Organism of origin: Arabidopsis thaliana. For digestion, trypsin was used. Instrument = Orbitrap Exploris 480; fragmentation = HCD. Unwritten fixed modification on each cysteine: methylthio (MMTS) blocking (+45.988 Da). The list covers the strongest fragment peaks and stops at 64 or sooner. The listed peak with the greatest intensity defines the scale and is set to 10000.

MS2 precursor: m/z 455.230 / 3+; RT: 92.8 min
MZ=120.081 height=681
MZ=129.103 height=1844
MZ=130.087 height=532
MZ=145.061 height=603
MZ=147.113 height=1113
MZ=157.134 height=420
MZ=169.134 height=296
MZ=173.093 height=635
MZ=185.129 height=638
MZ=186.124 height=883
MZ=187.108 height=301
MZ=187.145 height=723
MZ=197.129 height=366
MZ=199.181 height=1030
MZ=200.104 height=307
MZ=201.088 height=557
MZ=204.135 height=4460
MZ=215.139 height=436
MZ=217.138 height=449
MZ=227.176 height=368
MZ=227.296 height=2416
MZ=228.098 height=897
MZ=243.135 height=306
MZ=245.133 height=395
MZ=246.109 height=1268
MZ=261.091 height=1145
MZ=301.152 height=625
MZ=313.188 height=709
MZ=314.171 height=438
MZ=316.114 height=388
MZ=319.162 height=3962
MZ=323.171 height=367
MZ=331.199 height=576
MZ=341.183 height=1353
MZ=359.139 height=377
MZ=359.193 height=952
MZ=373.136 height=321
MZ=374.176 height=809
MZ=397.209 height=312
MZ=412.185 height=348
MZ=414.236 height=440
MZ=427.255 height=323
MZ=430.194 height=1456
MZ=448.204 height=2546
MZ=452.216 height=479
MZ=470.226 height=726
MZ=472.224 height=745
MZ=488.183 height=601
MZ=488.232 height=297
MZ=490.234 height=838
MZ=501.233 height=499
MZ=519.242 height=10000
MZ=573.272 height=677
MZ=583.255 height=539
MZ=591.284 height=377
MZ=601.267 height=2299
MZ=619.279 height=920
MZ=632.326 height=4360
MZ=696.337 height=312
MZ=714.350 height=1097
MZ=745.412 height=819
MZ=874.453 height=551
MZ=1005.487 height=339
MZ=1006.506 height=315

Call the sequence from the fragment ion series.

The precursor appears at m/z 455.230 with charge 3+; its neutral mass is 1362.668 Da.

From the C-terminus, the y series, with water plus one proton (19.018) as its origin:
y1 147.113: +128.095 = K
y2 204.135: +57.022 = G
y3 319.162: +115.027 = D
y4 448.204: +129.042 = E
y5 519.242: +71.038 = A
y6 632.326: +113.084 = L/I
y7 745.412: +113.086 = L/I
y8 874.453: +129.041 = E
y9 1005.487: +131.034 = M
From the last y ion to the whole peptide (MH+): 358.19 = a stretch of undetermined residues

b series, read from the N-terminus, beginning at a proton (1.007):
b2 145.061: +144.054 = perhaps G + S (order unknown)
b3 246.109: +101.048 = T
b4 359.193: +113.084 = L/I
b5 490.234: +131.041 = M
b6 619.279: +129.045 = E

Sequence with mass gaps: [gap 144.054]TLMELLAEDGK. L stands for leucine or isoleucine, which have the same mass.

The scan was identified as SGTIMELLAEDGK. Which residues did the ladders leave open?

Gap 144.054 -> SG (144.053)
Peptide mass: 1362.670 Da (calculated).

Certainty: very strong
Assignments:
* 519.242 = y5
* 204.135 = y2
* 632.326 = y6
* 319.162 = y3
* 448.204 = y4
* 601.267 = b6-H2O
* 129.103 = y1-H2O
* 430.194 = y4-H2O
* 341.183 = b4-H2O
* 246.109 = b3
* 261.091 = internal-ME
* 147.113 = y1
* 714.350 = b7-H2O
* 199.181 = internal-LL-CO
* 359.193 = b4
* 619.279 = b6
* 228.098 = b3-H2O
* 186.124 = y2-H2O
* 490.234 = b5
* 745.412 = y7
* 374.176 = internal-IME
* 472.224 = b5-H2O
* 187.145 = internal-TI-CO
* 185.129 = internal-LA
* 173.093 = internal-AE-CO
* 301.152 = y3-H2O
* 145.061 = b2
* 331.199 = a4
* 201.088 = internal-AE
* 874.453 = y8
* 130.087 = y1-NH3
* 501.233 = y5-H2O
* 217.138 = internal-IM-CO
* 314.171 = internal-LAE
* 215.139 = internal-TI
* 157.134 = internal-LA-CO
* 245.133 = internal-IM
* 316.114 = internal-AED
* 591.284 = a6
* 227.176 = internal-LL
* 197.129 = internal-TI-H2O
* 1005.487 = y9
* 427.255 = internal-ELLA
* 373.136 = internal-AEDG
* 243.135 = internal-EL
* 187.108 = y2-NH3